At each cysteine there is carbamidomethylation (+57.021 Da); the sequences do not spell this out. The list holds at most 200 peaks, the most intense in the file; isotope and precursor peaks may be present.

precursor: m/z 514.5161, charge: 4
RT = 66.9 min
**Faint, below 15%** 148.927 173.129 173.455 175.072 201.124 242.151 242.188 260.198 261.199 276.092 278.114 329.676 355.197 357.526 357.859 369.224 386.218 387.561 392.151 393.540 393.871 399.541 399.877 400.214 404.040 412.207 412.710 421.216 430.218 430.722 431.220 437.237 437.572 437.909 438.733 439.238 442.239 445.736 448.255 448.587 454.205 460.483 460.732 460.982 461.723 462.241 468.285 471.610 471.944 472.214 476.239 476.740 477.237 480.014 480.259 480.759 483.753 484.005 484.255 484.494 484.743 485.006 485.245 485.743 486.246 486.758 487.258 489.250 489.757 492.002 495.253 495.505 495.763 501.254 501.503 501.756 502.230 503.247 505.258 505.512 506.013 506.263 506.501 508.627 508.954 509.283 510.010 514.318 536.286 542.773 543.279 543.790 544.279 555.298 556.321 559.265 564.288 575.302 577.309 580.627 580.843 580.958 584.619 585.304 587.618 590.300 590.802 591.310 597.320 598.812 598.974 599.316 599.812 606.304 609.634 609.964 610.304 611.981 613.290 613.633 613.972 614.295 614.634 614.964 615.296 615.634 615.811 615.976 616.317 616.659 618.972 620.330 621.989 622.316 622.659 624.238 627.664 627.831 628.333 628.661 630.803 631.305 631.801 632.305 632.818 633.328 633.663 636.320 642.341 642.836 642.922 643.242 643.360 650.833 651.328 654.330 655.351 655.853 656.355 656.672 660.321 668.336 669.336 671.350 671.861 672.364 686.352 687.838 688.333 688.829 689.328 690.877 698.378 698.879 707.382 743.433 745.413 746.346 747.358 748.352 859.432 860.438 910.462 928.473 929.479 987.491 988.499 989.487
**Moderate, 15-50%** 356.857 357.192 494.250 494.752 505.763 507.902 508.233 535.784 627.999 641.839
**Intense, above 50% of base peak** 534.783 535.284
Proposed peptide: SSSYHLALQPPQSRPSGSR (0.90)
Modified residues: none
Calculated mass: 2054.0293 Da
Error: +2.9 ppm
Cleavages seen: 7 of 18
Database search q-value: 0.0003
From protein: Pleckstrin homology-like domain family B member 1 (Phldb1, Q6PDH0)
Position in protein: 289-307
Organism: Mus musculus
Order taken from the database: S3-L6, P11-R19
Peak identities: 175.072 = b2+ | 242.151 = internal-LQ | 356.857 = y10+++ | 357.192 = y10+++ isotope | 357.526 = y10+++ 2nd isotope | 357.859 = y10+++ 3rd isotope | 399.541 = y11+++ | 399.877 = y11+++ isotope | 400.214 = y11+++ 2nd isotope | 421.216 = b8-H2O++ | 430.218 = b8++ | 430.722 = b8++ isotope | 431.220 = b8++ 2nd isotope | 437.237 = y12+++ | 437.572 = y12+++ isotope | 437.909 = y12+++ 2nd isotope | 485.245 = y5-H2O+ | 494.250 = b9++ | 494.752 = b9++ isotope | 495.253 = b9++ 2nd isotope | 510.010 = prec-H2O++++ | 534.783 = y10++ | 535.284 = y10++ isotope | 535.784 = y10++ 2nd isotope | 536.286 = y10++ 3rd isotope | 542.773 = b10++ | 543.279 = b10++ isotope | 590.300 = y11-NH3++ | 590.802 = y11-NH3++ isotope | 598.812 = y11++ | 599.316 = y11++ isotope | 599.812 = y11++ 2nd isotope | 627.664 = y17+++ | 627.999 = y17+++ isotope | 628.333 = y17+++ 2nd isotope | 655.351 = y12++ | 655.853 = y12++ isotope | 656.355 = y12++ 2nd isotope | 656.672 = y18+++ | 690.877 = y13++ | 746.346 = b7+ | 859.432 = b8+ | 860.438 = b8+ isotope | 987.491 = b9+ | 988.499 = b9+ isotope

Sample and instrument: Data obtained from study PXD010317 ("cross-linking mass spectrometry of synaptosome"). This one is from Mus musculus. The sample: run type: fraction series; strain: C57BL/6; material: cerebellum; extract: synaptosome fraction; treatment: DSSO cross-linking; fraction: SCX fraction 19. Peptides were produced with trypsin as the protease. Spectra from LTQ Orbitrap Elite, fragmentation method CID.